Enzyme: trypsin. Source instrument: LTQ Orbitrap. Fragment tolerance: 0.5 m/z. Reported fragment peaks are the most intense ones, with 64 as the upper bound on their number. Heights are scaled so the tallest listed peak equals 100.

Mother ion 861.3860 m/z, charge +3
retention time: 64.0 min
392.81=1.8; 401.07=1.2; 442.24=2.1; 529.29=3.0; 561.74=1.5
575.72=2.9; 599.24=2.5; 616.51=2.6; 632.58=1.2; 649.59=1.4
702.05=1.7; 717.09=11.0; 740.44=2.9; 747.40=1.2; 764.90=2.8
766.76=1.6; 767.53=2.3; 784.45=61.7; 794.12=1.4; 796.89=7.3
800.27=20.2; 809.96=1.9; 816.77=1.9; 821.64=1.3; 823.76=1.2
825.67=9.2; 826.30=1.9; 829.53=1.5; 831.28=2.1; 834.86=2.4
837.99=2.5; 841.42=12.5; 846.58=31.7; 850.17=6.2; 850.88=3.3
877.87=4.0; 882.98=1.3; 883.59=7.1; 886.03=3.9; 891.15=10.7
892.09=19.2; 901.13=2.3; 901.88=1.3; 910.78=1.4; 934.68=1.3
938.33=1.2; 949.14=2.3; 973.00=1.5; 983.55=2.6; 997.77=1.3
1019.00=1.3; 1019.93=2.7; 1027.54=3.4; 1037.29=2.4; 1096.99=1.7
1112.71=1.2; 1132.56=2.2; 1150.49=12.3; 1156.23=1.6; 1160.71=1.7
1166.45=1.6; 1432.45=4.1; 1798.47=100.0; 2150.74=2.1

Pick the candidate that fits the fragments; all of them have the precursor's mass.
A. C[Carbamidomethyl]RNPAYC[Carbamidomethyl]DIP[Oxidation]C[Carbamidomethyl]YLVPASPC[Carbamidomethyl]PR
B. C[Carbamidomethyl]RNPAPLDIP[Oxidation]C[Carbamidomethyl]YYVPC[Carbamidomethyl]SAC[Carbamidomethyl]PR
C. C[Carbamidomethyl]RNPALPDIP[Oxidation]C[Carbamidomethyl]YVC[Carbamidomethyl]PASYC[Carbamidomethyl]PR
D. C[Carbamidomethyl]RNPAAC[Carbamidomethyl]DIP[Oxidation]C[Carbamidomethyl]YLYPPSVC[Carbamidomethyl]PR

A, that is, C[Carbamidomethyl]RNPAYC[Carbamidomethyl]DIP[Oxidation]C[Carbamidomethyl]YLVPASPC[Carbamidomethyl]PR. Tally of matched b and y ions: 22 for A, 10 for B, 11 for C and 8 for D.

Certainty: 0.90
Assigned peaks:
ion	m/z
b14	1798.47
y7	784.45
b13-H2O++	841.42
b9	1150.49
y12++	717.09
b14-H2O++	891.15
y8	883.59
y12	1432.45
b17++	1027.54
y4	529.29
b9++	575.72
y16-H2O++	983.55
y5	616.51
b8	1037.29
b9-H2O	1132.56
y14++	831.28
b18	2150.74
y8++	442.24